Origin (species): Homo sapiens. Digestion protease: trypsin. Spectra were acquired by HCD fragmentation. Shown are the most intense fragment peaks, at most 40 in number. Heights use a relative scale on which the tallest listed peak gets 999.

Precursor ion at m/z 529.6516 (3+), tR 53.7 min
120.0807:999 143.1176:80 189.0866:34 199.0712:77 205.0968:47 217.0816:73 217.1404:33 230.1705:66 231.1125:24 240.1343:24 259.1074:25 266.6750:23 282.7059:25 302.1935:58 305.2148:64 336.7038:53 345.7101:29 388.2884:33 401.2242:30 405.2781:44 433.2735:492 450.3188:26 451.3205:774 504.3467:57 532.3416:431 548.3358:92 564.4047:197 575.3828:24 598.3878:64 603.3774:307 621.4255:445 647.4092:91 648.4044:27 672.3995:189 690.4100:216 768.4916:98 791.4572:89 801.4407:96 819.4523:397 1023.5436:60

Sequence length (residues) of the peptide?
The peptide is 9 residues long.

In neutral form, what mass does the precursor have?
Take the m/z, subtract 1.00728, multiply what remains by 3, and you get 1585.933 Da.

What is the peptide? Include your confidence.
(+304.21)-QVASEFGLK(+304.21) (99%)

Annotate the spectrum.
imm F = 120.0807; SE-CO internal = 189.0866; SE-H2O internal = 199.0712; FG internal = 205.0968; SE internal = 217.0816; y2 2+ = 282.7059; cleaved tag = 305.2148; a1 = 405.2781; b1 = 433.2735; y1 = 451.3205; a2 = 504.3467; b2 = 532.3416; y2 = 564.4047; a3 = 575.3828; b3 = 603.3774; y3 = 621.4255; b4-H2O = 672.3995; b4 = 690.4100; y4 = 768.4916; a5 = 791.4572; b5-H2O = 801.4407; b5 = 819.4523; b7 = 1023.5436

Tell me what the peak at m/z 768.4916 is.
The peak at m/z 768.4916 belongs to y4, i.e. the last 4 residues (FGLK), charge 1+.

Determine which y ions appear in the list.
y1, y2, y3 and y4.

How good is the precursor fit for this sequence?
With a calculated m/z of 529.6514, the error comes to +0.3 ppm.